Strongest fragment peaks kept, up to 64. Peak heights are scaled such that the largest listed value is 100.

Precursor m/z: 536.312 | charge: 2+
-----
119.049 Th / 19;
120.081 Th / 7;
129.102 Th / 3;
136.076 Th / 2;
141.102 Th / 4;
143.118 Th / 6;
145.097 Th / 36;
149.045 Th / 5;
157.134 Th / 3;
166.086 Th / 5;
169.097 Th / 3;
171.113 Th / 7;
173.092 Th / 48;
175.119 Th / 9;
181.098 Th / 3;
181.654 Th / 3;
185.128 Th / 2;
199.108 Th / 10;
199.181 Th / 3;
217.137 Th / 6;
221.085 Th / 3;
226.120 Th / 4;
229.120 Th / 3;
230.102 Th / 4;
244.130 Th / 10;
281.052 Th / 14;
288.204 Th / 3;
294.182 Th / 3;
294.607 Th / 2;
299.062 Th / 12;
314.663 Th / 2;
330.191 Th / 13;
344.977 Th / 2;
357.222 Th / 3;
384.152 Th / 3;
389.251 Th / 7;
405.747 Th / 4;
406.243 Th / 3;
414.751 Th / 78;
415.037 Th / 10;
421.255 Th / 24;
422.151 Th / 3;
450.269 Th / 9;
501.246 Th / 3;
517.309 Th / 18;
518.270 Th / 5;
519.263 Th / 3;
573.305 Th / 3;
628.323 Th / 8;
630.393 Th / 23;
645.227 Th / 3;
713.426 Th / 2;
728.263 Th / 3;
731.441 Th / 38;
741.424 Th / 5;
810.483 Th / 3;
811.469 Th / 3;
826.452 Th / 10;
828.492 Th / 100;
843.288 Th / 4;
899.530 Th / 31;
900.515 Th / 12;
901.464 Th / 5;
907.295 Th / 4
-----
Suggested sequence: TAAPTLQTIR 99%
PTMs: none
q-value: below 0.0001
Protein: Adenosine deaminase (add, P63907)
Residues the ladder does not order: T1-A2
Peak identities: AP-CO internal = 141.102, a2 = 145.097, AP internal = 169.097, PT-CO internal = 171.113, b2 = 173.092, y1 = 175.119, PT-H2O internal = 181.098, PT internal = 199.108, b3-H2O = 226.120, b3 = 244.130, y2 = 288.204, y6-H2O²⁺ = 357.222, y3 = 389.251, y7-H2O²⁺ = 405.747, y7²⁺ = 414.751, y8²⁺ = 450.269, y4 = 517.309, y5 = 630.393, y6-H2O = 713.426, y6 = 731.441, y7-H2O = 810.483, y7-NH3 = 811.469, y7 = 828.492, y8 = 899.530

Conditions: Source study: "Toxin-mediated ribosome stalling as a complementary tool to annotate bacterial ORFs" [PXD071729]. Sampled organism(s): Mycobacterium tuberculosis H37Rv. Digestion protease: trypsin. What were the spectra measured on? Orbitrap Eclipse.